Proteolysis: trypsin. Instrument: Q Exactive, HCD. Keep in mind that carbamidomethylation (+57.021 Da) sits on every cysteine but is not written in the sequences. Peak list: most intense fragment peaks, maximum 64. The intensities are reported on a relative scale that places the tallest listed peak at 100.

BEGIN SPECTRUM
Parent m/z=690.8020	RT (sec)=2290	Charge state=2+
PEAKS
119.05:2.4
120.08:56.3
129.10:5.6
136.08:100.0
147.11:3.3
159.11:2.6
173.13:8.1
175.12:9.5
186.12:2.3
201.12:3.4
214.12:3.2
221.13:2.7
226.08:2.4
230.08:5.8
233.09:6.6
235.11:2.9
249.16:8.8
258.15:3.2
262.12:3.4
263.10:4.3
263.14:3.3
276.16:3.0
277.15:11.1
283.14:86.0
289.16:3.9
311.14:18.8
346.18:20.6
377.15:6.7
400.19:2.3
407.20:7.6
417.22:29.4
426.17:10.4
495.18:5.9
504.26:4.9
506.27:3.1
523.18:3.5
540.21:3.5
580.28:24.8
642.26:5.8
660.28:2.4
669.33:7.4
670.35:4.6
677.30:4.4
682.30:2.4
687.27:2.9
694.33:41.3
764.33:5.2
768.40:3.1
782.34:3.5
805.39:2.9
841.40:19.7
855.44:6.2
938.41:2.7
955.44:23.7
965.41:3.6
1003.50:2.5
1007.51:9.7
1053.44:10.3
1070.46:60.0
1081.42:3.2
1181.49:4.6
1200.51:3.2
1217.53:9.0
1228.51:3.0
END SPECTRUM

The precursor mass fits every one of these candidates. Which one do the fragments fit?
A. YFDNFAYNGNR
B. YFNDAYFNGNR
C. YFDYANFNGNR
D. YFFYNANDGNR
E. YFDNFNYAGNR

(E)
Matched b and y ions: 12 for A, 8 for B, 8 for C, 6 for D and 14 for E.

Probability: 99%
Peak labels:
175.12  y1
289.16  y2
346.18  y3
417.22  y4
580.28  y5
694.33  y6
841.40  y7
955.44  y8
1070.46  y9
1217.53  y10
311.14  b2
426.17  b3
540.21  b4
687.27  b5
400.19  y4-17
677.30  y6-17
938.41  y8-17
1053.44  y9-17
1200.51  y10-17
523.18  b4-17
283.14  a2
230.08  int. DN
235.11  int. YA
262.12  int. NF
263.10  int. FD
377.15  int. FDN
120.08  imm F
136.08  imm Y
Likely co-fragmented peptide: ENSVHNTPSTFSVYVMEK, 3+, precursor 690.33. Ions: y1 147.11, y2 276.16, y3 407.20, y4 506.27, y5 669.33, y6 768.40, b7 782.34